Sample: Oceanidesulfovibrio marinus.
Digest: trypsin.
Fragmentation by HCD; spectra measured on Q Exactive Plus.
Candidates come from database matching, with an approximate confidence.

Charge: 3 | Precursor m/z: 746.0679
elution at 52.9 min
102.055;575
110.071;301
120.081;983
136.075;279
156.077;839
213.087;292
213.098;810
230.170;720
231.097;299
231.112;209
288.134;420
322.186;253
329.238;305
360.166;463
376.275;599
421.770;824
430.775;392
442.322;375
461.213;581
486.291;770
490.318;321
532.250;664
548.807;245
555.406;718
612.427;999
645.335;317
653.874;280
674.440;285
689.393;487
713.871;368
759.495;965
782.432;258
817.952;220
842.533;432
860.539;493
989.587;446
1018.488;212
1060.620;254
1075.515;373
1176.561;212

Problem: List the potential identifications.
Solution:
  (+229.16)-VLIGFTEATGGSTQIATFGH [0.99]

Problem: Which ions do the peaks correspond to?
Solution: 156.077 y1+ | 213.098 y2+ | 360.166 y3+ | 461.213 y4+ | 231.112 y4++ | 532.250 y5+ | 645.335 y6+ | 1018.488 y10+ | 1075.515 y11+ | 1176.561 y12+ | 329.238 b1+ | 442.322 b2+ | 555.406 b3+ | 612.427 b4+ | 759.495 b5+ | 860.539 b6+ | 989.587 b7+ | 1060.620 b8+ | 842.533 b6-H2O+ | 213.087 int TE-H2O | 231.097 int TE | 102.055 imm(E) | 110.071 imm(H) | 120.081 imm(F) | 230.170 intact tag

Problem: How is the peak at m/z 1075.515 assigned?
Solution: The signal at m/z 1075.515 corresponds to y11+, namely the last 11 residues (GGSTQIATFGH), charge 1+.

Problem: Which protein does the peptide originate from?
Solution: Uncharacterized protein (DQK91_00635, A0A6P1ZPJ1), residues 735 to 754; the same sequence is also encoded elsewhere (other genes: 1).

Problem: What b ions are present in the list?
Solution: b1, b2, b3, b4, b5, b6, b7 and b8.

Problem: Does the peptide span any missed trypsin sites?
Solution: Missed sites: 0.